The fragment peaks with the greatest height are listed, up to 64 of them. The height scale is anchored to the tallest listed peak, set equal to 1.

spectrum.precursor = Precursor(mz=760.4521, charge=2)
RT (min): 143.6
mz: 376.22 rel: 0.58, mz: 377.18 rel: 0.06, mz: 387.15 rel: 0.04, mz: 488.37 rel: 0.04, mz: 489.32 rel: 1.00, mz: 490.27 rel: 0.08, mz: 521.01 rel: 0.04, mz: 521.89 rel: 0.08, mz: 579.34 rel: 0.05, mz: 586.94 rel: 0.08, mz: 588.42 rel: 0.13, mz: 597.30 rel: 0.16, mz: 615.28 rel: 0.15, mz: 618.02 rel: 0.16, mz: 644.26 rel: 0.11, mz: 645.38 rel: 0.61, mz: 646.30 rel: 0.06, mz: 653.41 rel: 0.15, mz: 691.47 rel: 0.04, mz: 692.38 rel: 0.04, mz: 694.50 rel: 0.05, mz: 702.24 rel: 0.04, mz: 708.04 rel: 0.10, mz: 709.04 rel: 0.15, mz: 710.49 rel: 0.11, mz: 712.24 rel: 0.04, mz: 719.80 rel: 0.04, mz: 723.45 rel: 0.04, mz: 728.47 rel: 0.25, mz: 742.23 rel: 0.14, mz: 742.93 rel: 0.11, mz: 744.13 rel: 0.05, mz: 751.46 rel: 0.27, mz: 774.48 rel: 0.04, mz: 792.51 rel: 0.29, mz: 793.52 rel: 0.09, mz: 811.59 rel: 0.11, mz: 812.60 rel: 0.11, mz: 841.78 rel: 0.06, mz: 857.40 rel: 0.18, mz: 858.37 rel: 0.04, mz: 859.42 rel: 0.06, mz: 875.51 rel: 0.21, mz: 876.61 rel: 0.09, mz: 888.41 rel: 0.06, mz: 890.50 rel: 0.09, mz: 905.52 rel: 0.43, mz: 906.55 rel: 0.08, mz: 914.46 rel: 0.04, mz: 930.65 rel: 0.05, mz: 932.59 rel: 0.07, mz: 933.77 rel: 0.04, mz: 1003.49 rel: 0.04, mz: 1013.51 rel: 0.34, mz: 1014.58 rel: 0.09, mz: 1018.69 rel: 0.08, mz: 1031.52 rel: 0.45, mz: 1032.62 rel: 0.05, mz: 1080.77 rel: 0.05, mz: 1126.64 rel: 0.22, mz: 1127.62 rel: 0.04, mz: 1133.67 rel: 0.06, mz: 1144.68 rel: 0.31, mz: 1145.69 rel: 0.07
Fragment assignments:
m/z 376.22: y1
m/z 377.18: y1 M+1
m/z 387.15: b4
m/z 489.32: y2
m/z 490.27: y2 M+1
m/z 588.42: y3
m/z 597.30: b6-H2O
m/z 615.28: b6
m/z 618.02: y9++
m/z 645.38: y4
m/z 646.30: y4 M+1
m/z 653.41: y10++
m/z 728.47: b7
m/z 751.46: precursor-H2O++
m/z 774.48: y5-H2O
m/z 792.51: y5
m/z 793.52: y5 M+1
m/z 857.40: b8-H2O
m/z 858.37: b8-H2O M+1
m/z 875.51: b8
m/z 876.61: b8 M+1
m/z 905.52: y6
m/z 906.55: y6 M+1
m/z 914.46: b9-H2O
m/z 932.59: b9
m/z 933.77: b9 M+1
m/z 1003.49: a10
m/z 1013.51: b10-H2O
m/z 1014.58: b10-H2O M+1
m/z 1018.69: y7
m/z 1031.52: b10
m/z 1032.62: b10 M+1
m/z 1126.64: b11-H2O
m/z 1127.62: b11-H2O M+1
m/z 1133.67: y8
m/z 1144.68: b11
m/z 1145.69: b11 M+1
Putative peptide: TLATDILM[Oxidation]GVLK[TMT6plex]
Probability correct: 0.99
Chemical formula: C65[13C]4H123N14[15N]O20S
Mass error: +0.2 ppm
Explained intensity: 78%
Cleavages seen: 10 of 11
From protein: ATP-dependent RNA helicase DHX15 (DHX15, O43143)
Protein positions: 266-277
Protein's organism: Homo sapiens
Precursor neutral mass: 1518.890 Da
Residues whose order the peaks leave open: T1-L2

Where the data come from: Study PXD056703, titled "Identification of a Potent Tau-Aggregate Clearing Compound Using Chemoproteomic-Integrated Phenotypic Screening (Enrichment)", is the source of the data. This one is from Homo sapiens. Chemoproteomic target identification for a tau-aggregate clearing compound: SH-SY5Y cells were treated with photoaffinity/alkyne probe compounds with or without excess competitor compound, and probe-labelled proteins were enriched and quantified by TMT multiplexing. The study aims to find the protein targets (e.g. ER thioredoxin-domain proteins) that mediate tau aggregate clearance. Conditions of this sample: strain: SH-SY5Y; material: cell lysate; extract: streptavidin enrichment of probe-labelled proteins. Proteins were subjected to digestion with trypsin. Acquisition details: instrument Orbitrap Fusion Lumos, fragmentation CID. MS2 resolution: low (0.5 m/z tolerance).